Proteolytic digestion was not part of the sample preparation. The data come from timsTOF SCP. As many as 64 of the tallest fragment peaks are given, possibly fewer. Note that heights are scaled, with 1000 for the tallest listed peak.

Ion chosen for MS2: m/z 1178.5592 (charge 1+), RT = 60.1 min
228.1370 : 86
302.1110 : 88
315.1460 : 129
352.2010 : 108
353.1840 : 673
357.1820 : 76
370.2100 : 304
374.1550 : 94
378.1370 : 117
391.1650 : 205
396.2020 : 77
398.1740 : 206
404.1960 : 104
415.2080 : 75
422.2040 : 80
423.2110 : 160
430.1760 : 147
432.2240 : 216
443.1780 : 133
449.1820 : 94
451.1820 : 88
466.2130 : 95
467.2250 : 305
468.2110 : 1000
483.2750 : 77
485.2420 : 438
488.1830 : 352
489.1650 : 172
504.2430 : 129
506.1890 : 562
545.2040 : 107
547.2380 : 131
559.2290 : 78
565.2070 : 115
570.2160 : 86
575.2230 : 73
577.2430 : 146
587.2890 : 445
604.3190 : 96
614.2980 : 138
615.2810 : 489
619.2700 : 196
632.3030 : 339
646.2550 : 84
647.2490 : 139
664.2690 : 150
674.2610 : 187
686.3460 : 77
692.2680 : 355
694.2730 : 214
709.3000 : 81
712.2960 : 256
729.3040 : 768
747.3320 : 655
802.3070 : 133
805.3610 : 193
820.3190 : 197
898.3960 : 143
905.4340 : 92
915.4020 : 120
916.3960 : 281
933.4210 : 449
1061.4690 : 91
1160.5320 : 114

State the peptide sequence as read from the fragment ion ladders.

For the precursor at m/z 1178.5592 in charge state 1+, the neutral mass is 1177.552 Da.

Stepping through the b ions from the N-terminus, beginning from a proton (1.007):
b? 370.2100: +369.2027 = an unresolved gap
b? 485.2420: +115.0320 = D
b? 632.3030: +147.0610 = F
b? 747.3320: +115.0290 = D
b? 933.4210: +186.0890 = W
b? 1061.4690: +128.0480 = Q
Spacing between the final b ion and MH+ minus water: 99.08 = V

What the steps support is [gap 369.2027]DFDWQV; they leave the rest open.

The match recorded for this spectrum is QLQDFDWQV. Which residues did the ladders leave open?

The gap of 369.2027 is QLQ, calculated 369.201.
Peptide mass: 1177.540 Da (calculated).

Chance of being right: 0.99
Ion assignments:
y2-H2O	228.1370
int. DW	302.1110
int. WQ	315.1460
int. LQD	357.1820
b3	370.2100
int. QDF	391.1650
int. DWQ	430.1760
y3	432.2240
int. FDW	449.1820
b4-H2O	467.2250
b4-NH3	468.2110
b4	485.2420
int. LQDF	504.2430
int. QDFD	506.1890
int. FDWQ	577.2430
b5-H2O	614.2980
b5-NH3	615.2810
b5	632.3030
b6	747.3320
b7-H2O	915.4020
b7-NH3	916.3960
b7	933.4210
b8	1061.4690
parent-H2O	1160.5320